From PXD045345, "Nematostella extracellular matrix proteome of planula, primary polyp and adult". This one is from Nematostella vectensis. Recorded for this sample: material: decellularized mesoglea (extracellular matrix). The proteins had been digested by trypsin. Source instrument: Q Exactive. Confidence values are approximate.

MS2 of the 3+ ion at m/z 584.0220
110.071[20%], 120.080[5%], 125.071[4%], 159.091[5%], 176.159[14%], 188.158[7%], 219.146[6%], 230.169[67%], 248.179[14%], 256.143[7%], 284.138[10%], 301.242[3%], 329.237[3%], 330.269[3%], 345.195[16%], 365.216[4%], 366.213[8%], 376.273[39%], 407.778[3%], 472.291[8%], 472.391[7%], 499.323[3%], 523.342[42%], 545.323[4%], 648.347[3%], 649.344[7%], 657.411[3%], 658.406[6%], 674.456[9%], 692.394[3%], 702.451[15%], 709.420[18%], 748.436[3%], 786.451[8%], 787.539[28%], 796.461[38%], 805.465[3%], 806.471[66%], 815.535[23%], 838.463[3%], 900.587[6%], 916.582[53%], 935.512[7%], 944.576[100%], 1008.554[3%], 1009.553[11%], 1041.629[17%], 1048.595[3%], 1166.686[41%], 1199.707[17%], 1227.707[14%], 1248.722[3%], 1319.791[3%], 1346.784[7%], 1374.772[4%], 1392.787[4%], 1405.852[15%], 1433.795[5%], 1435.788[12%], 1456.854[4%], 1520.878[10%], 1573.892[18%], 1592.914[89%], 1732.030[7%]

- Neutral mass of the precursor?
  1749.044 Da; that is (m/z − 1.00728) times 3.

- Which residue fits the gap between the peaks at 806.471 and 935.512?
  Observed 129.041, residue mass 129.043, matched to glutamate (E).

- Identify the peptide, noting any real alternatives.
  (tmt)-DK(tmt)LEPWFK(tmt), high

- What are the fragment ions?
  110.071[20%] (unassigned), 120.080[5%] (Imm-F), 125.071[4%] (unassigned), 159.091[5%] (Imm-W), 176.159[14%] (unassigned), 188.158[7%] (unassigned), 219.146[6%] (unassigned), 230.169[67%] (tag ion), 248.179[14%] (unassigned), 256.143[7%] (int PW-CO), 284.138[10%] (int PW), 301.242[3%] (unassigned), 329.237[3%] (unassigned), 330.269[3%] (unassigned), 345.195[16%] (b1), 365.216[4%] (unassigned), 366.213[8%] (unassigned), 376.273[39%] (y1), 407.778[3%] (unassigned), 472.291[8%] (unassigned), 472.391[7%] (unassigned), 499.323[3%] (unassigned), 523.342[42%] (y2), 545.323[4%] (unassigned), 648.347[3%] (unassigned), 649.344[7%] (unassigned), 657.411[3%] (unassigned), 658.406[6%] (unassigned), 674.456[9%] (a2), 692.394[3%] (y3-NH3), 702.451[15%] (b2), 709.420[18%] (y3), 748.436[3%] (unassigned), 786.451[8%] (unassigned), 787.539[28%] (a3), 796.461[38%] (unassigned), 805.465[3%] (unassigned), 806.471[66%] (y4), 815.535[23%] (b3), 838.463[3%] (unassigned), 900.587[6%] (unassigned), 916.582[53%] (a4), 935.512[7%] (y5), 944.576[100%] (b4), 1008.554[3%] (unassigned), 1009.553[11%] (unassigned), 1041.629[17%] (b5), 1048.595[3%] (y6), 1166.686[41%] (unassigned), 1199.707[17%] (a6), 1227.707[14%] (b6), 1248.722[3%] (unassigned), 1319.791[3%] (unassigned), 1346.784[7%] (a7), 1374.772[4%] (b7), 1392.787[4%] (unassigned), 1405.852[15%] (y7), 1433.795[5%] (unassigned), 1435.788[12%] (unassigned), 1456.854[4%] (unassigned), 1520.878[10%] (unassigned), 1573.892[18%] (unassigned), 1592.914[89%] (unassigned), 1732.030[7%] (unassigned)